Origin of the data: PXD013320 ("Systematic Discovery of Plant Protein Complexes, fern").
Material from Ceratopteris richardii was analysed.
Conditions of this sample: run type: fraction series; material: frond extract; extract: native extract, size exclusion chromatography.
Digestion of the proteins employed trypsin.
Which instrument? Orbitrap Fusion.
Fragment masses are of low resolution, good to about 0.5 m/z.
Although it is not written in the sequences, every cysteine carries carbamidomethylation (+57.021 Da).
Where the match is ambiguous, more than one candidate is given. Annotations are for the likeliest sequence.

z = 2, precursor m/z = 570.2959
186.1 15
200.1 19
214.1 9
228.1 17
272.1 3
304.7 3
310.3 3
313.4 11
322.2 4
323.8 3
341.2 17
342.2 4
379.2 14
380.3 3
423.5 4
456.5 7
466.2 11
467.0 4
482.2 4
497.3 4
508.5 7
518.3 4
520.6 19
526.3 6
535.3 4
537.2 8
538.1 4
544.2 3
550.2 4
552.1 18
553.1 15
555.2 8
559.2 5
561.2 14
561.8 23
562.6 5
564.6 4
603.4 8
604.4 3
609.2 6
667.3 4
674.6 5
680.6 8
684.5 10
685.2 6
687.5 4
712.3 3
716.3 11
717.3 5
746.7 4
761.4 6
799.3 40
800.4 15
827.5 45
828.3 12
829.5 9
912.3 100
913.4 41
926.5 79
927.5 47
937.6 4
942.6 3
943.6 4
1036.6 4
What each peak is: 322.2 y2 +FR | 379.2 y3 +G | 466.2 y4 +S | 537.2 y5 +A | 684.5 y6 +F | 799.3 y7 +D | 912.3 y8 +L | 228.1 b2 +NI | 341.2 b3 +L | 603.4 b5 +DF | 761.4 b7 +AS | 667.3 y6-NH3 | 200.1 a2 | 313.4 a3 | 561.2 precursor-H2O^2 | 380.3 y3+i | 604.4 b5+i | 913.4 y8+i
Best match: NILDFASGFR - 0.99
PTMs: none; Formula: C52H78N14O15; Theoretical neutral mass: 1138.5771 Da; Mass error: +0.1 ppm; Intensity explained: 41%; Backbone bonds with an ion: 7 of 9; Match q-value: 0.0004; Measured neutral mass: 1138.577 Da